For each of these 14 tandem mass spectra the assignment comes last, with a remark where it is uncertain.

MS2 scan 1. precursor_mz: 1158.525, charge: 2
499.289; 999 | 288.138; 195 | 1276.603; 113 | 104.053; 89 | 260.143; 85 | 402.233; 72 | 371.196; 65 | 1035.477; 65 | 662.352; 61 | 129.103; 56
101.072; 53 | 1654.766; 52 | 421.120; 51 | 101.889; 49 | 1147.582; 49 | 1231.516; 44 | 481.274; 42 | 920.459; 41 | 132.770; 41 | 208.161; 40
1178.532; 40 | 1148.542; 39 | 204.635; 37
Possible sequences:
  IC[+71.0371]MDQFMVELDQEYPPGTK as its M+1 isotope | fairly high
Protein: Alanine racemase 1 (alr1, P10725) | Location: 311-329
Interpreted peaks: 499.289 = y5, 288.138 = b2, 1276.603 = y11, 104.053 = imm(M), 260.143 = a2, 402.233 = y4, 662.352 = y6, 129.103 = y1-H2O, 101.072 = imm(Q), 421.120 = int. C[+71.0371]MD, 481.274 = y5-H2O

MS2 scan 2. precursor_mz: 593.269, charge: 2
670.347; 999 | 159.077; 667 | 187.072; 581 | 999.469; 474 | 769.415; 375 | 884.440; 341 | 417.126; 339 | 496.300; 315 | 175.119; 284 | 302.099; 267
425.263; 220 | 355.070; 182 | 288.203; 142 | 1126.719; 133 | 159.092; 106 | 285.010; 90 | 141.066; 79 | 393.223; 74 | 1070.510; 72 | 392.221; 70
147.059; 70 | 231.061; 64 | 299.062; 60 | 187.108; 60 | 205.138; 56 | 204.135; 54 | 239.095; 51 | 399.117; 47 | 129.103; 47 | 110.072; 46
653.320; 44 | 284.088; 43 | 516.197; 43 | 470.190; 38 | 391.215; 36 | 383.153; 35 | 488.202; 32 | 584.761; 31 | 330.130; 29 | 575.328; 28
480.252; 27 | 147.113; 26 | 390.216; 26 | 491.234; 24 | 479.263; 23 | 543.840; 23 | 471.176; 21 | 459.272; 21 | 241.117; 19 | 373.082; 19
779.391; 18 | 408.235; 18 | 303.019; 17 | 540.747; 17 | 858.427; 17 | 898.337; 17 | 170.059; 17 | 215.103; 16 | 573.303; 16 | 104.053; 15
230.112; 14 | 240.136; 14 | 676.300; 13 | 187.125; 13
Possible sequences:
  DAN[+0.9840]DVC[+71.0371]AHIR | fairly high
Protein: Triosephosphate isomerase (tpiA, P27876) | Location: 182-191
Interpreted peaks: 670.347 = y5, 159.077 = a2, 187.072 = b2, 999.469 = y8, 769.415 = y6, 884.440 = y7, 417.126 = b4, 496.300 = y4, 175.119 = y1, 302.099 = b3, 425.263 = y3, 288.203 = y2, 1070.510 = y9, 231.061 = int. N[+0.9840]D, 187.108 = int. DV-CO, 399.117 = b4-H2O, 110.072 = imm(H), 653.320 = y5-NH3, 284.088 = b3-H2O, 516.197 = b5, 383.153 = int. C[+71.0371]AH, 488.202 = a5, 584.761 = p-NH3^2, 330.130 = int. N[+0.9840]DV, 491.234 = y8-H2O^2, 408.235 = y3-NH3, 898.337 = b8, 215.103 = int. DV

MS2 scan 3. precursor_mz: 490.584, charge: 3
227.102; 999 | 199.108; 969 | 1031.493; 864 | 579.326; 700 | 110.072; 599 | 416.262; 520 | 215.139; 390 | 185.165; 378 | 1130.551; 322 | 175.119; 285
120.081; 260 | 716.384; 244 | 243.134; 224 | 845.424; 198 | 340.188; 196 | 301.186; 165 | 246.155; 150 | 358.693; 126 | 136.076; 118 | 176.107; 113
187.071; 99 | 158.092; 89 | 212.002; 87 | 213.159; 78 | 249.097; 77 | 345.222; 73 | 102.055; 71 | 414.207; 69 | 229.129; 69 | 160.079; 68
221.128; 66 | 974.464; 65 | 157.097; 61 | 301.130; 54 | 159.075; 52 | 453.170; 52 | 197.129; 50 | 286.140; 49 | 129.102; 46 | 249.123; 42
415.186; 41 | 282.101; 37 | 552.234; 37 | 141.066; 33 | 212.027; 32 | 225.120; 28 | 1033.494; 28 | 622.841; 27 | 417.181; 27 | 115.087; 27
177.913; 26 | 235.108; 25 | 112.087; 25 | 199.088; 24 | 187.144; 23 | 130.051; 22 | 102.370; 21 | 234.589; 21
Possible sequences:
  PEIVGEEHYAVAR | high
PTMs: none | Calculated mass: 1468.7310 Da | Protein: ATP synthase subunit beta (atpD, P37809) | Location: 356-368 | Order not fixed by the main ion series: P1-E2
Interpreted peaks: 227.102 = b2, 199.108 = a2, 1031.493 = y9, 579.326 = y5, 110.072 = imm(H), 416.262 = y4, 215.139 = int. EI-CO, 185.165 = int. IV-CO, 1130.551 = y10, 175.119 = y1, 716.384 = y6, 243.134 = int. EI, 845.424 = y7, 340.188 = b3, 246.155 = y2, 358.693 = y6^2, 136.076 = imm(Y), 187.071 = int. GE, 158.092 = y1-NH3, 213.159 = int. IV, 345.222 = y3, 102.055 = imm(E), 414.207 = y7-H2O^2, 229.129 = y2-NH3, 974.464 = y8, 157.097 = int. VG, 301.130 = int. HY, 159.075 = int. GE-CO, 453.170 = int. GEEH, 286.140 = int. VGE, 129.102 = int. VG-CO, 235.108 = int. YA, 112.087 = imm(R-NH3)

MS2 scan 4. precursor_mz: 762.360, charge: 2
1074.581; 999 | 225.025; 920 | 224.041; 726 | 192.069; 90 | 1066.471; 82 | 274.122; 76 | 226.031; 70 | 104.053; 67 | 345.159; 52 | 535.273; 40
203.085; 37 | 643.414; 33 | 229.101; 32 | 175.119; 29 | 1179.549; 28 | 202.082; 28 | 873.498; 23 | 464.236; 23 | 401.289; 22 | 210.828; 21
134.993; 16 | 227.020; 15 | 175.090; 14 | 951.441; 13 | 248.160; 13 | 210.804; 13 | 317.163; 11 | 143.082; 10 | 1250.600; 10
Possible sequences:
  AAMALN[+0.9840]C[+71.0371]EIATDTK | fairly high
Protein: Aspartyl/glutamyl-tRNA(Asn/Gln) amidotransferase subunit B (gatB, O30509) | Location: 62-75
Interpreted peaks: 1066.471 = y9, 274.122 = b3, 104.053 = imm(M), 345.159 = b4, 535.273 = y5, 1179.549 = y10, 464.236 = y4, 951.441 = y8, 248.160 = y2, 317.163 = a4, 143.082 = b2, 1250.600 = y11

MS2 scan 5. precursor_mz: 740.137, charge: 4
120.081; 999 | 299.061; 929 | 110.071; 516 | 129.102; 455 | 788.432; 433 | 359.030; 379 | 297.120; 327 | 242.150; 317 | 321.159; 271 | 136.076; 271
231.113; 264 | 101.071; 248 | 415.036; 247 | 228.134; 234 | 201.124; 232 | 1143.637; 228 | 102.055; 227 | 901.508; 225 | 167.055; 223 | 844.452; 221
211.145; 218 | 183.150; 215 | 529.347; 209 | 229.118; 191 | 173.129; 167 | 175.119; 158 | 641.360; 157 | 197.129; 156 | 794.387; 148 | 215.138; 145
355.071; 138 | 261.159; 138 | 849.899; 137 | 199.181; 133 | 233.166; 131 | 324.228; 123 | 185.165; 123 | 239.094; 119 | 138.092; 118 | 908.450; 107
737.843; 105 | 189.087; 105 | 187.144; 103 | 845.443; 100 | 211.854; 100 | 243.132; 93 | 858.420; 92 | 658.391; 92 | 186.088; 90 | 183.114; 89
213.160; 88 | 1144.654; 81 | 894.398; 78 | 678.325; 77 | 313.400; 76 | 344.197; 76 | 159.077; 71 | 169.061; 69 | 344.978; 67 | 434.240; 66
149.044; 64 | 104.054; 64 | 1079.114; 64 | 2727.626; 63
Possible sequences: unassigned

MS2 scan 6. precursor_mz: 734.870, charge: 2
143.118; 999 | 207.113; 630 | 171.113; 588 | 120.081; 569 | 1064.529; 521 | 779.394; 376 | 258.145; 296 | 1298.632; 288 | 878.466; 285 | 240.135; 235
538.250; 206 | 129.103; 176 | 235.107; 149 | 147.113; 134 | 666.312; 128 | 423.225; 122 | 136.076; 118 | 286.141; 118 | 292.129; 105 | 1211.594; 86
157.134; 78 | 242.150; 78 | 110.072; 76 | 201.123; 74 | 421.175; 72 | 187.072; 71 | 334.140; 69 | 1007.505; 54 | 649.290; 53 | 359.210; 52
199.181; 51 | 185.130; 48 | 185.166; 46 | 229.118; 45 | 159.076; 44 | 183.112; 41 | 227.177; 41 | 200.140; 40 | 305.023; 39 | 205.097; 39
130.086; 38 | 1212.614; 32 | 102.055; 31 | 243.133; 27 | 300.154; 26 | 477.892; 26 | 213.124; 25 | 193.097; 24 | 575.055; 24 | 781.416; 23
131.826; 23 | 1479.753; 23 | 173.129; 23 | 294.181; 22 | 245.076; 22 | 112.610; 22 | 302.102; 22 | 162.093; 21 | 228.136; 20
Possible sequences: no reliable match

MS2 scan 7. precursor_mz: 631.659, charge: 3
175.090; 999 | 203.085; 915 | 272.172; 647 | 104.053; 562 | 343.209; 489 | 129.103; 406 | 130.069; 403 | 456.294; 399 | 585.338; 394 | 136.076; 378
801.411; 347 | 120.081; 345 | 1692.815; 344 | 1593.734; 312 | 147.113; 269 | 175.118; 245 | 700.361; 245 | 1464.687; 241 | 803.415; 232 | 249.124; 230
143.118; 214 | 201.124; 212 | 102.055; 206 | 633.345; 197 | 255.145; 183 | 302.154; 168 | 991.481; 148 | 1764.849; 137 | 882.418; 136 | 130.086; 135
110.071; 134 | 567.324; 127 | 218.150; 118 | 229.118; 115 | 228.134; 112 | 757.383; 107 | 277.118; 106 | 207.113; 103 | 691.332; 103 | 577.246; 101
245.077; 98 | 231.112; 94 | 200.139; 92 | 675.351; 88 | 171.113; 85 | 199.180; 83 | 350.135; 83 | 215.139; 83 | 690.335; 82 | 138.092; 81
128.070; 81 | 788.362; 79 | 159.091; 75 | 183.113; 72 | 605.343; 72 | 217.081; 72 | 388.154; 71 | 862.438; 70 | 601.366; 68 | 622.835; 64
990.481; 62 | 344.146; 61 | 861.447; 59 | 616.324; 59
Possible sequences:
  ERYALIDEVILEEDGK as its M+1 isotope | fairly high
PTMs: none | Calculated mass: 1890.9575 Da | Order not fixed by the main ion series: E1-D7, E12-G15
Interpreted peaks: 129.103 = y1-H2O, 136.076 = imm(Y), 147.113 = y1, 803.415 = y7, 102.055 = a1, 991.481 = b8 13C, 130.086 = y1-NH3, 691.332 = y6 13C, 577.246 = y5, 690.335 = y6, 990.481 = b8, 861.447 = b7

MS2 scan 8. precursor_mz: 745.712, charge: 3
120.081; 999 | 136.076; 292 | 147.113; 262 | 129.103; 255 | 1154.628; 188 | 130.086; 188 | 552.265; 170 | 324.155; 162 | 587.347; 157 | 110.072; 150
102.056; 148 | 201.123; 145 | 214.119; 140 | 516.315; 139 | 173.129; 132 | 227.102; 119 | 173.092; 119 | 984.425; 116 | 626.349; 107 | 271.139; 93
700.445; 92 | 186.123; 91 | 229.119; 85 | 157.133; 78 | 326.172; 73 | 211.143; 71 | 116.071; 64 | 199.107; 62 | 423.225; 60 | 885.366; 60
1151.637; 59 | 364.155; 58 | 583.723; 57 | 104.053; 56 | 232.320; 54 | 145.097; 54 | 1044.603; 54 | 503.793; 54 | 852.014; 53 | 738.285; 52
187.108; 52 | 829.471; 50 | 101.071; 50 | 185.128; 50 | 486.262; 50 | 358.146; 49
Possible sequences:
  YN(deam)GSVSEFVPPEVELALQQK | fairly high
PTMs: deamidation on N2 | Calculated mass: 2234.1107 Da | Protein: Phosphopantetheine adenylyltransferase (coaD, O34797) | Location: 138-157 | Order not fixed by the main ion series: Y1-E7, P11-V13, L17-Q19
Interpreted peaks: 120.081 = imm(F), 136.076 = imm(Y), 147.113 = y1, 129.103 = y1-H2O, 1154.628 = y10, 130.086 = y1-NH3, 552.265 = int. PPEVE, 324.155 = int. PPE, 587.347 = y5, 102.056 = imm(E), 201.123 = int. EV-CO, 516.315 = y4, 227.102 = int. PE, 984.425 = b9, 626.349 = y11^2, 700.445 = y6, 229.119 = int. EV, 157.133 = int. LA-CO, 326.172 = int. PEV, 199.107 = int. PE-CO, 423.225 = int. VPPE, 885.366 = b8, 738.285 = b7, 187.108 = int. SV, 829.471 = y7, 101.071 = imm(Q), 185.128 = int. LA

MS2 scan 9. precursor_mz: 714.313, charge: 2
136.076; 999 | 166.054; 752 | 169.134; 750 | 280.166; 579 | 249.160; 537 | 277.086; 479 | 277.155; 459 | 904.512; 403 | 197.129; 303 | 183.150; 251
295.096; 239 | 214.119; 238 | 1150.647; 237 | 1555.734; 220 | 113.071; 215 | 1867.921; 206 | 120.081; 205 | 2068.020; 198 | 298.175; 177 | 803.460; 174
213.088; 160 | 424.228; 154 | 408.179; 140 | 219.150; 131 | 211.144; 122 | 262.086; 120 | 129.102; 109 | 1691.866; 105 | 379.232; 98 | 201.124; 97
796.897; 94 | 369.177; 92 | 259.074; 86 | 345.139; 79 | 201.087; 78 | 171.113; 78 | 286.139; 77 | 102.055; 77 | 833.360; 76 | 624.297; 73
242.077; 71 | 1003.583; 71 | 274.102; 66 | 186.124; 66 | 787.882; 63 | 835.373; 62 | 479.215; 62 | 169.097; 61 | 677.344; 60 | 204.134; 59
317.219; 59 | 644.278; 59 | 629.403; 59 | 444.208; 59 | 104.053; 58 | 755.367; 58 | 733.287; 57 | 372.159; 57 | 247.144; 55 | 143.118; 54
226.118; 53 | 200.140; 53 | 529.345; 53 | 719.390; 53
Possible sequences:
  GGVYSEGPMAALEM(ox) | fairly high
PTMs: oxidation on M14 | Calculated mass: 1426.6109 Da | Protein: FMN-dependent NADH:quinone oxidoreductase 1 (azoR1, O35022) | Location: 145-158 | Order not fixed by the main ion series: G1-V3, Y4-E6, G7-A10
Interpreted peaks: 136.076 = imm(Y), 166.054 = y1, 277.086 = y2-H2O, 295.096 = y2, 214.119 = b3, 408.179 = y3, 102.055 = imm(E), 274.102 = int. SEG, 186.124 = a3, 835.373 = y8, 479.215 = y4, 104.053 = imm(M)

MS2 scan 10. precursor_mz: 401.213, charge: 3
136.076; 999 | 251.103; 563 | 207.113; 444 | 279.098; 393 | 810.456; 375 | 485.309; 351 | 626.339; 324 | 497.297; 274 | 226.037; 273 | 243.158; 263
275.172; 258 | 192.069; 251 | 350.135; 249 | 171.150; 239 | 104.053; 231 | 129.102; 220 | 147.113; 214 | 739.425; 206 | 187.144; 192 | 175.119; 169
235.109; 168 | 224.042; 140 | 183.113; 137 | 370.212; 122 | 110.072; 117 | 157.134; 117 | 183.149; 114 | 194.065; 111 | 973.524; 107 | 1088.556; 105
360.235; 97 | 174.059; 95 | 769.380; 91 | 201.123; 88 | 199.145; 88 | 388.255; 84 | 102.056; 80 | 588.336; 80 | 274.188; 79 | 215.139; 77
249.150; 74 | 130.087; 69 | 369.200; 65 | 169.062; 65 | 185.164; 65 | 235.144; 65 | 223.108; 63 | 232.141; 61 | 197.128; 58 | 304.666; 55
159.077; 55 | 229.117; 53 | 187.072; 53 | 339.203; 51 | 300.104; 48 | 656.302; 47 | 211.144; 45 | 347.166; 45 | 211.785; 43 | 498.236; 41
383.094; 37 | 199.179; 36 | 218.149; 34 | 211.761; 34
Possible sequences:
  IDYAIEHGRK | fairly high
PTMs: none | Calculated mass: 1200.6251 Da | Protein: Isocitrate dehydrogenase [NADP] (icd, P39126) | Location: 205-214 | Order not fixed by the main ion series: G8-R9
Interpreted peaks: 136.076 = imm(Y), 810.456 = y7, 626.339 = y5, 497.297 = y4, 350.135 = int. DYA, 129.102 = y1-H2O, 147.113 = y1, 739.425 = y6, 370.212 = y6^2, 110.072 = imm(H), 973.524 = y8, 1088.556 = y9, 360.235 = y3, 201.123 = a2, 102.056 = imm(E), 249.150 = y4^2, 130.087 = y1-NH3, 304.666 = y5-H2O^2, 229.117 = b2

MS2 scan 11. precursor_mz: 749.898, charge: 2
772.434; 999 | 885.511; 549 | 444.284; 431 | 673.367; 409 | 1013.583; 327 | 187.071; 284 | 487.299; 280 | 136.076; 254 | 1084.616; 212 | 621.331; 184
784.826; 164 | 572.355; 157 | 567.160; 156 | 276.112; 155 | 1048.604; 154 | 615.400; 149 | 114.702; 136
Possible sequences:
  ADLDAQLVADNIAR(me) | medium
  ADLDAQLVAD(me)NIAR | very low
Protein: Small ribosomal subunit protein uS3 (rpsC, P21465) | Location: 108-121
Interpreted peaks under the best match: 772.434 = y7, 885.511 = y8, 673.367 = y6, 1013.583 = y9, 187.071 = b2, 487.299 = y4, 1084.616 = y10

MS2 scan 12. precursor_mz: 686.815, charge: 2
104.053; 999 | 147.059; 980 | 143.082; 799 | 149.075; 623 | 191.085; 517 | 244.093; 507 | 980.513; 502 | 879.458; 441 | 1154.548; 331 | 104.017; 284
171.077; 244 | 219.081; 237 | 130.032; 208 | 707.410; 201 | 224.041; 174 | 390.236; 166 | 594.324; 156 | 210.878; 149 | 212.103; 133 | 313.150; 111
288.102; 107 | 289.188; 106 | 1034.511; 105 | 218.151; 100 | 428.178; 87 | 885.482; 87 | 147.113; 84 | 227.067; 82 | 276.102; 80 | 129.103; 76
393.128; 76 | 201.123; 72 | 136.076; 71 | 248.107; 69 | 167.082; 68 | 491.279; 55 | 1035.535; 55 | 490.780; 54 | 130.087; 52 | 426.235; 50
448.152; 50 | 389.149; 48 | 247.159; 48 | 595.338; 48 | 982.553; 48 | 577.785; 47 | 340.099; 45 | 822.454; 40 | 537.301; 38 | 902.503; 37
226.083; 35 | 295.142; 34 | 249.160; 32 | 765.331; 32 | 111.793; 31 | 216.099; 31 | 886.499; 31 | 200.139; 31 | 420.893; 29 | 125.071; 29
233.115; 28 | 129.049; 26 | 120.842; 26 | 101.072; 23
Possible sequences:
  SMC[+71.0371]TGDLGFTAAK | fairly high
Protein: Serine--tRNA ligase (serS, P37464) | Location: 321-333
Interpreted peaks: 104.053 = imm(M), 143.082 = int. AA, 191.085 = a2, 980.513 = y10, 879.458 = y9, 1154.548 = y11, 219.081 = b2, 707.410 = y7, 390.236 = y4, 594.324 = y6, 289.188 = y3, 218.151 = y2, 147.113 = y1, 276.102 = int. C[+71.0371]T, 129.103 = y1-H2O, 393.128 = b3, 201.123 = y2-NH3, 248.107 = int. C[+71.0371]T-CO, 130.087 = y1-NH3, 448.152 = int. C[+71.0371]TGD, 577.785 = y11^2, 537.301 = y5, 200.139 = y2-H2O

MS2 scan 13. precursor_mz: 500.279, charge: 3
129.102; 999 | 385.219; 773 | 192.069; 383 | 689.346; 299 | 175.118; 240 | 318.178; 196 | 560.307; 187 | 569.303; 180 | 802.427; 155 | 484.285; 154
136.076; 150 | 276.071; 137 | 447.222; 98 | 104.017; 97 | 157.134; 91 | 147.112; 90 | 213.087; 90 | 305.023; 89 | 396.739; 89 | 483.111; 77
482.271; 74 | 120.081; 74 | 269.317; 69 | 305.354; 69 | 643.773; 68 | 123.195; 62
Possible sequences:
  RIDPSKLELEE(me)R | medium
  RIDPSKLELE(me)ER | very low
Protein: Small ribosomal subunit protein uS5 (rpsE, P21467) | Location: 3-14
Interpreted peaks under the best match: 385.219 = b3, 689.346 = y5, 175.118 = y1, 318.178 = y2, 560.307 = y4, 569.303 = b5, 802.427 = y6, 447.222 = y3, 213.087 = int. DP, 396.739 = b7-H2O^2, 482.271 = b4

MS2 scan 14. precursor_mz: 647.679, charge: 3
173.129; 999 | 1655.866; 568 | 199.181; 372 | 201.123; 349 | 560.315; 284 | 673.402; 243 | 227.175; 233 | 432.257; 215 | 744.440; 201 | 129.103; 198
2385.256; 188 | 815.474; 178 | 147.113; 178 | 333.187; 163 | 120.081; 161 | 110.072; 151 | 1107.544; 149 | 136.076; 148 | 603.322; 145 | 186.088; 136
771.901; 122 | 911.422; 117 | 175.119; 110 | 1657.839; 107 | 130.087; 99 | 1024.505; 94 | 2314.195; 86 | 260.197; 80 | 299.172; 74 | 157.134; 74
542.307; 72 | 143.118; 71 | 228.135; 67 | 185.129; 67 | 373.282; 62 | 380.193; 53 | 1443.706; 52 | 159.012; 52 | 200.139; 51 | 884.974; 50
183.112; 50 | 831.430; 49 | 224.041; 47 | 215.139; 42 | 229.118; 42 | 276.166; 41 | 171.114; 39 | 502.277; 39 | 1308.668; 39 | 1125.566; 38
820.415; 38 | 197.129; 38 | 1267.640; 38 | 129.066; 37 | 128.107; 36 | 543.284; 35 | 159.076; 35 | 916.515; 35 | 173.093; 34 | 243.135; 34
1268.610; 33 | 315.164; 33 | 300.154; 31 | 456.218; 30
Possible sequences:
  IEHPVYGDLTAAIQVGTR as its M+1 isotope | high
PTMs: none | Calculated mass: 1939.0163 Da | Protein: Transcription repressor NadR (nadR, P39667) | Location: 109-126 | Order not fixed by the main ion series: I1-E2, P4-D8
Interpreted peaks: 560.315 = y5, 673.402 = y6, 432.257 = y4, 744.440 = y7, 815.474 = y8, 333.187 = y3, 110.072 = imm(H), 1107.544 = b10-H2O, 136.076 = imm(Y), 911.422 = b8, 175.119 = y1, 1024.505 = b9, 542.307 = y5-H2O, 380.193 = b3, 215.139 = a2, 276.166 = y2, 1125.566 = b10, 1267.640 = b12, 543.284 = y5-NH3, 916.515 = y9, 243.135 = b2, 456.218 = b8^2

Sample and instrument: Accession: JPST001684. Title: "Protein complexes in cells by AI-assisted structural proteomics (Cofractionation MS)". The sample under study is from Bacillus subtilis subsp. subtilis str. 168. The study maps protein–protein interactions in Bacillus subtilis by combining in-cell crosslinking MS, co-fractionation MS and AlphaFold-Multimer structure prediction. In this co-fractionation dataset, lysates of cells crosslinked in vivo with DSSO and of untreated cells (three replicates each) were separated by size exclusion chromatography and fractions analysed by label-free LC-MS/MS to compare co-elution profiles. The protease used was trypsin. The spectra were recorded on Q Exactive.